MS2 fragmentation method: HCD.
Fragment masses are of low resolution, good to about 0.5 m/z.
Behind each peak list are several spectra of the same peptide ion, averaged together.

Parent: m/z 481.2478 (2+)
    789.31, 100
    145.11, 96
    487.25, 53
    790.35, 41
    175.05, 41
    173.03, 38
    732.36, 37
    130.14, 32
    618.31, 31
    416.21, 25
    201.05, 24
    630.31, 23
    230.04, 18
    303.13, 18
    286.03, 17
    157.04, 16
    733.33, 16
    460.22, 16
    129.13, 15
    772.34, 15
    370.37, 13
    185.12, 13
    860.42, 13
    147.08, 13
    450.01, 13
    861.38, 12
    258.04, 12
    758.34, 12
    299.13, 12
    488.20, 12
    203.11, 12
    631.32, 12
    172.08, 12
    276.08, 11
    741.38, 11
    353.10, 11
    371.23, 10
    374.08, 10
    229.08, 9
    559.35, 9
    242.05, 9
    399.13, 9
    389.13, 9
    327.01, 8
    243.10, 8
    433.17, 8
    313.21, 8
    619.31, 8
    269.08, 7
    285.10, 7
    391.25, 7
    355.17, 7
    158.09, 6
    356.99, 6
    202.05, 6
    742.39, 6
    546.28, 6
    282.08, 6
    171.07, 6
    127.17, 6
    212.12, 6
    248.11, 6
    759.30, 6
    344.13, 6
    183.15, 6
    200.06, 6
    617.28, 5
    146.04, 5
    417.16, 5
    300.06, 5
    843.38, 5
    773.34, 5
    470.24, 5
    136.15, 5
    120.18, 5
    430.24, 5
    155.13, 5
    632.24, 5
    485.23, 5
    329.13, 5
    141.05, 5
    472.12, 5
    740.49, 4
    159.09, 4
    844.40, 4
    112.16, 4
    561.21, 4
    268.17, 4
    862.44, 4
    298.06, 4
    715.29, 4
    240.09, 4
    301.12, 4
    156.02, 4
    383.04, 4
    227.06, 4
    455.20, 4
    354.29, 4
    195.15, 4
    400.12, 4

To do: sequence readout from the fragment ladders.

In neutral form, the 2+ precursor at m/z 481.2478 has a mass of 960.481 Da.

Series: y; read from: C-terminus; start: water plus a proton (19.018):
y1 175.05: +156.03 = R
y2 303.13: +128.08 = K/Q
y3 416.21: +113.08 = L/I
y4 487.25: +71.04 = A
y5 618.31: +131.06 = M
y6 732.36: +114.05 = N
y7 789.31: +56.95 = G
y8 860.42: +71.11 = A
Remainder from the last y ion to MH+: 101.07 = T

b series, N-terminal residue first, counted from a proton (1.007):
b2 173.03: +172.02 = maybe A + T, or D + G; order not shown
b3 230.04: +57.01 = G
b4 344.13: +114.09 = N
b6 546.28: +202.15 = maybe A + M, or C + V, or D + S, or T + T; order not shown
Interval from the last b ion to the full peptide (MH+ less H2O): 397.20 = a stretch that the mass alone does not identify

The matching peptide is TAGNMAIQR; 960.481 Da is its calculated mass. Caveat: nothing in these steps tells L from I or K from Q.

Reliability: 99%
Matched peaks: 145.11 = a2 | 155.13 = b2-H2O | 157.04 = y1-H2O | 173.03 = b2 | 175.05 = y1 | 212.12 = b3-H2O | 230.04 = b3 | 285.10 = y2-H2O | 303.13 = y2 | 327.01 = b4-NH3 | 344.13 = b4 | 416.21 = y3 | 417.16 = y3 isotope | 470.24 = y4-NH3 | 487.25 = y4 | 488.20 = y4 isotope | 546.28 = b6 | 618.31 = y5 | 619.31 = y5 isotope | 715.29 = y6-NH3 | 732.36 = y6 | 733.33 = y6 isotope | 772.34 = y7-NH3 | 773.34 = y7-NH3 isotope | 789.31 = y7 | 790.35 = y7 isotope | 843.38 = y8-NH3 | 860.42 = y8